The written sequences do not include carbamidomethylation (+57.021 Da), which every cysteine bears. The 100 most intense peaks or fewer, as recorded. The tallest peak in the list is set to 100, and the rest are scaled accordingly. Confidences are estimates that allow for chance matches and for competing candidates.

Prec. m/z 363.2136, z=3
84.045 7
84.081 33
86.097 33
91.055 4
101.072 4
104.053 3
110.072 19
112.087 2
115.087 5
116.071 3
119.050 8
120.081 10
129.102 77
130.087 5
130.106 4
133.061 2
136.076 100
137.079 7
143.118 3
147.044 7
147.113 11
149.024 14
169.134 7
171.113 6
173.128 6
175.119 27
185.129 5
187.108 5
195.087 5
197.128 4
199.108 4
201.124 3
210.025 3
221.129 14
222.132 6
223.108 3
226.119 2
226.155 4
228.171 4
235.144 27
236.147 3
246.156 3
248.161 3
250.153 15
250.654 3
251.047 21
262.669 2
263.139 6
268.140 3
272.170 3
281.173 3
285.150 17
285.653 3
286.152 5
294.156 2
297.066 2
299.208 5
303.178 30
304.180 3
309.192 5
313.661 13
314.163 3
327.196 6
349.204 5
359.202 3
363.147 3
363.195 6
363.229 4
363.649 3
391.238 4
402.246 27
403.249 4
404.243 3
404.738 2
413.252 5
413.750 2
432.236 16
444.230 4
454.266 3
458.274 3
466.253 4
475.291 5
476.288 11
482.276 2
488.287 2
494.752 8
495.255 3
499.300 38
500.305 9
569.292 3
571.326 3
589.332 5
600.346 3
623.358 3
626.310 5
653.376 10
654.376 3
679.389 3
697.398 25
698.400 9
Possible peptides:
1) YVKPTPVQR (0.99)
Mods: none; Chemical formula: C50H82N14O13; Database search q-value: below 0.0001
Peak assignments: imm Q-NH3 at 84.05 | imm K-NH3 at 84.08 | imm Q at 101.07 | imm R-NH3 at 112.09 | imm Y at 136.08 | imm Y iso1 at 137.08 | y1 at 175.12 | a2 at 235.14 | a2 iso1 at 236.15 | y4 2+ at 250.15 | y4 2+ iso1 at 250.65 | b2 at 263.14 | y2 at 303.18 | y2 iso1 at 304.18 | y6 2+ at 349.20 | b3 at 391.24 | y3 at 402.25 | y3 iso1 at 403.25 | y7-H2O 2+ at 404.24 | y7-NH3 2+ at 404.74 | y7 2+ at 413.25 | y7 2+ iso1 at 413.75 | y4-NH3 at 482.28 | b4 at 488.29 | y4 at 499.30 | y4 iso1 at 500.31 | b5-H2O at 571.33 | b5 at 589.33 | y5 at 600.35 | y6-H2O at 679.39 | y6 at 697.40 | y6 iso1 at 698.40

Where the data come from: Sample source (organism): Arabidopsis thaliana. GFP-trap magnetic IP from ground seedlings, on-bead trypsin digestion, nanoLC-MS/MS on Q Exactive Plus with EASY-nanoLC 1000; Mascot and Proline spectral counts. Sample conditions: material: seedlings, GFP immunoprecipitate. Digestion enzyme: trypsin. Spectrometer: Q Exactive Plus.